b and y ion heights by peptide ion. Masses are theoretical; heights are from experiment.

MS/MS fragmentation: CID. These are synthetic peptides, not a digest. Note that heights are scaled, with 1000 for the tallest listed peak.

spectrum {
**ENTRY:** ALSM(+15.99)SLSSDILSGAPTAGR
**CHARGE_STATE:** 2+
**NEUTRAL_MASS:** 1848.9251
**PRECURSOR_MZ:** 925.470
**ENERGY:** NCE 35
272.160|1 = b3
303.178|16 = y3
404.225|13 = y4
415.230|2 = y9^2+
419.196|14 = b4
501.278|1000 = y5
506.228|13 = b5
572.315|145 = y6
616.318|5 = y13^2+
619.312|58 = b6
629.337|454 = y7
672.859|1 = y14^2+
706.344|26 = b7
716.369|722 = y8
716.376|722 = y15^2+
789.893|24 = y16^2+
793.376|20 = b8
829.453|375 = y9
833.409|107 = y17^2+
908.403|91 = b9
942.537|105 = y10
1021.487|158 = b10
1057.564|115 = y11
1134.571|253 = b11
1144.596|188 = y12
1221.603|156 = b12
1231.628|365 = y13
1278.625|66 = b13
1344.712|52 = y14
1349.662|683 = b14
1431.744|59 = y15
1446.714|13 = b15
1547.762|40 = b16
1618.799|93 = b17
1665.811|7 = y17
1675.821|14 = b18
}

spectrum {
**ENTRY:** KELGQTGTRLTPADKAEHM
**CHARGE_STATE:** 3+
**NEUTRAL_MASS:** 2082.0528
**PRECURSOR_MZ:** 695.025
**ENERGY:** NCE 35
244.102|4 = y4^2+
258.145|44 = b2
287.117|123 = y2
308.150|7 = y5^2+
329.182|10 = b6^2+
357.693|1 = b7^2+
371.229|40 = b3
401.182|7 = y7^2+
408.217|22 = b8^2+
416.160|41 = y3
428.250|23 = b4
449.708|50 = y8^2+
486.267|36 = b9^2+
487.197|71 = y4
500.232|32 = y9^2+
542.809|50 = b10^2+
556.309|56 = b5
593.333|262 = b11^2+
615.292|257 = y5
634.824|55 = y11^2+
641.859|26 = b12^2+
657.357|26 = b6
677.378|241 = b13^2+
685.348|151 = y12^2+
713.859|87 = y13^2+
730.319|35 = y6
734.891|186 = b14^2+
764.383|138 = y14^2+
798.939|98 = b15^2+
801.356|42 = y7
815.426|27 = b8
828.412|65 = y15^2+
834.457|86 = b16^2+
856.923|460 = y16^2+
898.409|489 = y8
913.465|971 = y17^2+
967.508|74 = b18^2+
971.527|14 = b9
977.986|1000 = y18^2+
999.456|27 = y9
1084.611|14 = b10
1112.541|31 = y10
1185.659|34 = b11
1369.689|2 = y12
1426.711|10 = y13
1468.775|8 = b14
1527.758|1 = y14
}

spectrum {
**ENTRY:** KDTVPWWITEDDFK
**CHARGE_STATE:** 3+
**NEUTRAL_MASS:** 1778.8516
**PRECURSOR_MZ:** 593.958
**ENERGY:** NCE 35
173.092|4 = b3^2+
205.108|5 = y3^2+
244.129|35 = b2
271.153|10 = b5^2+
294.181|100 = y2
327.142|11 = y5^2+
345.177|13 = b3
364.192|51 = b6^2+
377.666|221 = y6^2+
409.208|21 = y3
434.208|425 = y7^2+
444.245|432 = b4
457.232|305 = b7^2+
513.774|330 = b8^2+
524.235|154 = y4
527.248|275 = y8^2+
541.298|51 = b5
564.298|292 = b9^2+
628.819|55 = b10^2+
653.278|406 = y5
668.814|268 = y10^2+
686.333|40 = b11^2+
718.348|14 = y11^2+
727.377|227 = b6
743.846|48 = b12^2+
754.325|1000 = y6
768.872|37 = y12^2+
817.380|102 = b13^2+
826.386|33 = y13^2+
867.409|380 = y7
913.457|428 = b7
1026.541|111 = b8
1053.489|51 = y8
1127.588|4 = b9
1239.568|1 = y9
1336.621|1 = y10
}

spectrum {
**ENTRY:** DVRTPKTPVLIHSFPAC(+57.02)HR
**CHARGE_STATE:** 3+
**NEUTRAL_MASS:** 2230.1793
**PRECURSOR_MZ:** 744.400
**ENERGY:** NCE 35
215.103|2 = b2
272.126|7 = y4^2+
285.156|9 = b5^2+
312.178|27 = y2
349.203|8 = b6^2+
371.204|39 = b3
394.187|13 = y6^2+
437.703|11 = y7^2+
448.253|8 = b8^2+
472.209|58 = y3
472.251|58 = b4
506.233|220 = y8^2+
543.246|28 = y4
554.330|74 = b10^2+
562.775|54 = y9^2+
569.304|18 = b5
619.317|66 = y10^2+
640.298|636 = y5
679.401|568 = b12^2+
697.399|104 = b6
717.377|268 = y12^2+
722.917|1000 = b13^2+
767.901|49 = y13^2+
787.367|551 = y6
796.451|342 = b14^2+
798.447|57 = b7
844.978|44 = b15^2+
874.399|733 = y7
880.475|84 = y15^2+
880.496|84 = b16^2+
895.500|32 = b8
930.999|46 = y16^2+
960.512|23 = b17^2+
994.568|115 = b9
1011.458|413 = y8
1029.041|86 = b18^2+
1058.583|8 = y18^2+
1107.652|78 = b10
1124.542|76 = y9
1220.736|156 = b11
1237.626|19 = y10
1336.694|5 = y11
1357.795|8 = b12
1433.747|6 = y12
1444.827|1 = b13
1534.795|1 = y13
1591.896|6 = b14
1688.948|1 = b15
1759.943|2 = y15
1759.985|2 = b16
1920.016|1 = b17
}

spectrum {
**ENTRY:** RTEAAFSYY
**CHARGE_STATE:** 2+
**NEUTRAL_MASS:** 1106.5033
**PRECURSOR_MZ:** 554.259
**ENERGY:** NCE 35
182.081|299 = y1
258.156|6 = b2
265.140|1 = b5^2+
338.674|9 = b6^2+
345.145|303 = y2
382.190|30 = b7^2+
387.199|24 = b3
432.177|325 = y3
458.236|34 = b4
463.722|349 = b8^2+
529.273|239 = b5
579.245|182 = y4
650.282|24 = y5
676.341|537 = b6
721.319|16 = y6
763.373|372 = b7
850.362|6 = y7
926.437|1000 = b8
}

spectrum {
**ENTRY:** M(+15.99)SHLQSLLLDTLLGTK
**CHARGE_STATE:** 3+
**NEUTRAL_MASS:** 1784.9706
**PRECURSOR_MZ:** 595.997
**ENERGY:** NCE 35
235.075|3 = b2
243.112|3 = b4^2+
248.160|38 = y2
305.182|266 = y3
307.142|8 = b5^2+
316.703|3 = y6^2+
350.658|11 = b6^2+
372.134|2 = b3
374.216|5 = y7^2+
407.200|260 = b7^2+
418.266|228 = y4
430.758|210 = y8^2+
463.742|1000 = b8^2+
485.218|5 = b4
487.300|170 = y9^2+
520.284|896 = b9^2+
531.350|118 = y5
543.842|13 = y10^2+
577.797|527 = b10^2+
587.358|22 = y11^2+
613.276|27 = b5
628.321|285 = b11^2+
632.398|307 = y6
651.387|2 = y12^2+
684.863|330 = b12^2+
700.308|51 = b6
741.405|646 = b13^2+
747.425|776 = y7
769.916|174 = b14^2+
813.392|369 = b7
820.440|290 = b15^2+
860.509|552 = y8
926.476|374 = b8
973.593|139 = y9
1039.560|9 = b9
1086.677|2 = y10
1154.587|4 = b10
1173.709|1 = y11
1255.635|3 = b11
1368.719|3 = b12
}

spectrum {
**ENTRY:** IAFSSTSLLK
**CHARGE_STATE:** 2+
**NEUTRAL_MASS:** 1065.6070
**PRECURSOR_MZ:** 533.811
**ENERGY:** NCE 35
185.128|184 = b2
260.197|17 = y2
324.700|1 = y6^2+
332.197|62 = b3
368.216|1 = y7^2+
373.281|14 = y3
419.229|47 = b4
441.750|266 = y8^2+
460.313|44 = y4
477.269|9 = y9^2+
506.261|20 = b5
561.361|65 = y5
607.309|8 = b6
648.393|150 = y6
694.341|3 = b7
735.425|322 = y7
807.425|13 = b8
882.493|1000 = y8
920.509|36 = b9
953.530|120 = y9
}

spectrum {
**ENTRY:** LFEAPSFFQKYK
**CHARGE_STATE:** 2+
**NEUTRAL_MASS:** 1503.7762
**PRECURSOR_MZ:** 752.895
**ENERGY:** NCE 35
261.160|109 = b2
310.176|28 = y2
390.202|100 = b3
430.737|1 = y6^2+
438.271|21 = y3
461.239|78 = b4
474.253|4 = y7^2+
522.779|147 = y8^2+
558.292|233 = b5
558.298|233 = y9^2+
566.330|21 = y4
622.819|260 = y10^2+
645.324|5 = b6
679.843|8 = b11^2+
696.353|177 = y11^2+
713.398|60 = y5
792.393|16 = b7
860.466|42 = y6
939.461|18 = b8
947.499|65 = y7
1044.551|1000 = y8
1067.520|27 = b9
1115.588|255 = y9
1195.615|27 = b10
1244.631|177 = y10
1358.678|46 = b11
1391.699|5 = y11
}